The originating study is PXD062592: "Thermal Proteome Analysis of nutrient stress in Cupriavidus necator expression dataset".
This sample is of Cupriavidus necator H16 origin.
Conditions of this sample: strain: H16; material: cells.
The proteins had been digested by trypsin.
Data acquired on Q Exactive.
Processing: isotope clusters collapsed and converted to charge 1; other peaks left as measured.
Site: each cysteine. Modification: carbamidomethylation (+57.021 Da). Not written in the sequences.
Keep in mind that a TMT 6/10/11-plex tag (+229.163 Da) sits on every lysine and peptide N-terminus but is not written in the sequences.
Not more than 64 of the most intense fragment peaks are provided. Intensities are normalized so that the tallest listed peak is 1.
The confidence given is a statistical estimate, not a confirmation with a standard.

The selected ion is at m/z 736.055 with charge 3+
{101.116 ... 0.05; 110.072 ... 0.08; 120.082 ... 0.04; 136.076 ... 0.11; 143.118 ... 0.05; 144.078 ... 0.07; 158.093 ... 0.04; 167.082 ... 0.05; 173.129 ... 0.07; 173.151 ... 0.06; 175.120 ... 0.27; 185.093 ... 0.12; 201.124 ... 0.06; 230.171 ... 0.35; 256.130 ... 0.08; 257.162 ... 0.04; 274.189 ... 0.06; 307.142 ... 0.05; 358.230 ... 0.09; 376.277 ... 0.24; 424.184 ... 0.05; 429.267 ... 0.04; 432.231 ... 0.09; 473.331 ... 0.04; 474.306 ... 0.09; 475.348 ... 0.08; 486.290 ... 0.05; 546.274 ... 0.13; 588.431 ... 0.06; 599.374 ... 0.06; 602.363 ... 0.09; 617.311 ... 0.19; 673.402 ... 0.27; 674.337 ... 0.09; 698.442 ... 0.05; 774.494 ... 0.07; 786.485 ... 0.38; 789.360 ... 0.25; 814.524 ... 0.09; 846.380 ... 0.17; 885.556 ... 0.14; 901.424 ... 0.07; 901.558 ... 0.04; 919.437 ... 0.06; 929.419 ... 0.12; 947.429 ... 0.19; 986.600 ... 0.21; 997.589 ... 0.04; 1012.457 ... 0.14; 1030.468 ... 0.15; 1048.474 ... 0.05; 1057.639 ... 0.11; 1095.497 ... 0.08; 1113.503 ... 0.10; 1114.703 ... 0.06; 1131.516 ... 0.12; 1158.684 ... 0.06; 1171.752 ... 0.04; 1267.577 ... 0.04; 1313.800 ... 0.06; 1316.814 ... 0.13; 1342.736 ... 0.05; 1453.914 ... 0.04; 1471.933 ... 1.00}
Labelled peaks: 175.120 y1 +R; 274.189 y2 +V; 474.306 y4 +SI; 602.363 y5 +Q; 673.402 y6 +A; 786.485 y7 +L; 885.556 y8 +V; 986.600 y9 +T; 1057.639 y10 +A; 1158.684 y11 +T; 432.231 b2 +SD; 546.274 b3 +N; 617.311 b4 +A; 674.337 b5 +G; 789.360 b6 +D; 846.380 b7 +G; 947.429 b8 +T; 1048.474 b9 +T; 158.093 y1-NH3; 257.162 y2-NH3; 929.419 b8-H2O; 1030.468 b9-H2O; 1131.516 b10-H2O; 919.437 a8; 173.129 int(TV-CO); 201.124 int(TV); 230.171 tag ion
Peptide: SDNAGDGTTTATVLAQSIVR
Chance of being right: 0.99
Molecular formula: C88[13C]4H157N26[15N]O35
Theoretical neutral mass: 2205.1440 Da
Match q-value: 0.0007
Protein: Chaperonin GroEL (groEL, Q0KDR7)
Position in protein: 82-101
Species: Cupriavidus necator
Neutral mass: 2205.143 Da
Peptide ends: one end was not made by the enzyme